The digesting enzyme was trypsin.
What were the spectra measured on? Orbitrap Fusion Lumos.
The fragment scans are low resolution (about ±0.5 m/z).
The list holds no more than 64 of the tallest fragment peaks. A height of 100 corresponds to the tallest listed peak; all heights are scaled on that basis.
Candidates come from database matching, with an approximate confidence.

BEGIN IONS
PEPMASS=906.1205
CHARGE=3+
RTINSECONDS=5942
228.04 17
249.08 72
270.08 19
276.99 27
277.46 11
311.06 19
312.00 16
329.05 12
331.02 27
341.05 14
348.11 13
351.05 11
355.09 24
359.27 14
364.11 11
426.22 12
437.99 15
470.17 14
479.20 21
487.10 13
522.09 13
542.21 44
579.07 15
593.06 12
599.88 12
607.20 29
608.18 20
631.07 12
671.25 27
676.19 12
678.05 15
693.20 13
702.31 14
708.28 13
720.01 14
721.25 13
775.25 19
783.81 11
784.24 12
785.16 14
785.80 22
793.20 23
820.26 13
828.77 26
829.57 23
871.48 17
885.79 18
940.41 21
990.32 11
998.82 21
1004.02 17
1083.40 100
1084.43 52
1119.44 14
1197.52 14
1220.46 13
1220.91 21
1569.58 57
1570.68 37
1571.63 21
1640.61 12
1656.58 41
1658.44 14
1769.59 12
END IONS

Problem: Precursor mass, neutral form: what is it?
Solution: With 1.00728 as the proton mass, (m/z − 1.00728) × 3 = 2715.340 Da.

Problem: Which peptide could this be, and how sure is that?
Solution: IYSDAGIVQISPSSTNPDYTKQGFK
Match probability: 99%

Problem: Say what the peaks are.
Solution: 351.05 y3 | 479.20 y4 | 607.20 y5 | 708.28 y6 | 1083.40 y9 | 542.21 y9 2+ | 1197.52 y10 | 693.20 y12 2+ | 1569.58 y14 | 785.80 y14 2+ | 1656.58 y15 | 828.77 y15 2+ | 1769.59 y16 | 885.79 y16 2+ | 998.82 y18 2+ | 1220.91 y23 2+ | 276.99 b2 | 364.11 b3 | 940.41 y17-H2O 2+ | 702.31 b7-H2O | 249.08 a2 | 522.09 a5 | 1084.43 y9 isotope | 1570.68 y14 isotope

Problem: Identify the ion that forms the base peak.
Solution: That peak, m/z 1083.40, is y9: the last 9 residues (PDYTKQGFK), charge 1+.

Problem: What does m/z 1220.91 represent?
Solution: The ion y23 2+ gives the peak at m/z 1220.91; it corresponds to the last 23 residues (SDAGIVQISPSSTNPDYTKQGFK), charge 2+.